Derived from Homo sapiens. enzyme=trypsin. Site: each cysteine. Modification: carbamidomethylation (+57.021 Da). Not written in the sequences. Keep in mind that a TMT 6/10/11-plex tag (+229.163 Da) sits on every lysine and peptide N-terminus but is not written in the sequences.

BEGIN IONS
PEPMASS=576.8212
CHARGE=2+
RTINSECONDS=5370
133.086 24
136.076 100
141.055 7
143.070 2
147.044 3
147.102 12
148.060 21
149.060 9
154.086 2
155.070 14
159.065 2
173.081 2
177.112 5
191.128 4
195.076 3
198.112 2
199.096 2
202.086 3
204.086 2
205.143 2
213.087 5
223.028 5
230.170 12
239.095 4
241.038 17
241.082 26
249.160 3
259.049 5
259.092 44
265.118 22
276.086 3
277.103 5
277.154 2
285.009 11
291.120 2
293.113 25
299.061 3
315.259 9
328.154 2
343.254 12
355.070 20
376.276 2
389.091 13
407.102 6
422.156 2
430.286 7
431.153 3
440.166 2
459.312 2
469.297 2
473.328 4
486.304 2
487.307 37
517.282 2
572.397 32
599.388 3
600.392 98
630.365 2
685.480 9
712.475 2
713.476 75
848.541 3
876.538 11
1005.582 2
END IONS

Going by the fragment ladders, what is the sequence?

Precursor m/z 576.8212 at 2+ works out to 1151.628 Da neutral mass.

From a start of water plus a proton (19.018), the y ions read from the C-terminal end:
y1 148.060: +129.042 = E
y2 277.103: +129.043 = E
y3 440.166: +163.063 = Y
Spacing between the final y ion and MH+: 712.47 = a gap, left open

b ions: N-terminus first, starting mass one proton (1.007):
b1 343.254: +342.247 = L/I with the terminal +229.16
b2 430.286: +87.032 = S
b3 487.307: +57.021 = G
b4 600.392: +113.085 = L/I
b5 713.476: +113.084 = L/I
b6 876.538: +163.062 = Y
b7 1005.582: +129.044 = E
Spacing between the final b ion and MH+ minus water: 129.04 = E

So the match is ISGLIYEE, and its mass works out to 1151.628 Da. The masses do not tell L from I, so that choice is not read from the ladders.

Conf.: very high, 99%
Fragment annotation:
imm(Y): 136.076
y1: 148.060
tag ion: 230.170
IY-CO internal: 249.160
y2-H2O: 259.092
YE-CO internal: 265.118
y2: 277.103
IY internal: 277.154
YE internal: 293.113
a1: 315.259
b1: 343.254
y3-H2O: 422.156
b2: 430.286
y3: 440.166
a3: 459.312
b3-H2O: 469.297
b3: 487.307
a4: 572.397
b4: 600.392
a5: 685.480
b5: 713.476
a6: 848.541
b6: 876.538
b7: 1005.582